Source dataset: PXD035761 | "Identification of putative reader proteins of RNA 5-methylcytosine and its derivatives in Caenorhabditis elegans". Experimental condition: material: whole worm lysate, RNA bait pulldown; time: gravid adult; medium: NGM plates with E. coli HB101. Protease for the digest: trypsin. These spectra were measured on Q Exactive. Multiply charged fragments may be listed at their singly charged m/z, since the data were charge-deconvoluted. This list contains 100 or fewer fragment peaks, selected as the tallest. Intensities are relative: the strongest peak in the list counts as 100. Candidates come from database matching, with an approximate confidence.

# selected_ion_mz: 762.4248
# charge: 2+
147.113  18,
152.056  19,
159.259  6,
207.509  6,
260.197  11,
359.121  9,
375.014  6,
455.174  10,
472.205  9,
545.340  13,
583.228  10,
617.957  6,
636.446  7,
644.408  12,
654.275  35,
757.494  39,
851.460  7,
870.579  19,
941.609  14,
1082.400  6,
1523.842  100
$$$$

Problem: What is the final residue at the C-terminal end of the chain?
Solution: K, that is, lysine.

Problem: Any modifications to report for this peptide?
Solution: Yes, it has cyclisation to pyroglutamate on the N-terminus.

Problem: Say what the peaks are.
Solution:
mz,ion
147.113,y(1)
260.197,y(2)
545.340,y(4)
644.408,y(5)
757.494,y(6)
870.579,y(7)
941.609,y(8)
455.174,b(4)
583.228,b(5)
654.275,b(6)
1523.842,p
359.121,internal DDQ
472.205,internal IDDQ

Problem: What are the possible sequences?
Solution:
1. [Gln->pyro-Glu]-QIDDQALLVRELK 99%

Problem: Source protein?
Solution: glutamate--tRNA ligase (ears-1, Q23315), residues 1020 to 1032.